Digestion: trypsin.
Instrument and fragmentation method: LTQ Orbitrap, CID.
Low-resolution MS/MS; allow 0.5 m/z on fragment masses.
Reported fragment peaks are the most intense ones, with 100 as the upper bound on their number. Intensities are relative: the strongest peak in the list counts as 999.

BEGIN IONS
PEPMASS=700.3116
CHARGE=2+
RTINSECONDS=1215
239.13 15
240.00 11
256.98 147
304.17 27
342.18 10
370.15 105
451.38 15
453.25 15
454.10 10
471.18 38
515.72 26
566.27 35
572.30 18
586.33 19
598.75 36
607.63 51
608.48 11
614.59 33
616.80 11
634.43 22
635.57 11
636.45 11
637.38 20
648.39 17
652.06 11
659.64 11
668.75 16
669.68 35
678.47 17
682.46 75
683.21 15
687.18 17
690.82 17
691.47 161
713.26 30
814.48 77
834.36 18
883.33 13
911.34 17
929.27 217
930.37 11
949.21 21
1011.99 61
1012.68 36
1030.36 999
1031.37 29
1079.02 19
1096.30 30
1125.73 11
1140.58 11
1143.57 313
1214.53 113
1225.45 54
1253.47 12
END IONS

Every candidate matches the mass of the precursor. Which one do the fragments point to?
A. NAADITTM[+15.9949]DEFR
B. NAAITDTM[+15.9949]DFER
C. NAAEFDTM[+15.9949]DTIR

Candidate B. Matched b and y fragment ions: 14 for A, 21 for B and 7 for C.

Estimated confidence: near certain
Peak assignments: 256.98 [b3] | 304.17 [y2] | 370.15 [b4] | 471.18 [b5] | 515.72 [y8++] | 566.27 [y4] | 598.75 [y10-H2O++] | 607.63 [y10++] | 634.43 [y11-H2O++] | 691.47 [prec-H2O++] | 713.26 [y5] | 814.48 [y6] | 929.27 [y7] | 930.37 [y7 M+1] | 949.21 [b9] | 1030.36 [y8] | 1031.37 [y8 M+1] | 1096.30 [b10] | 1143.57 [y9] | 1214.53 [y10] | 1225.45 [b11]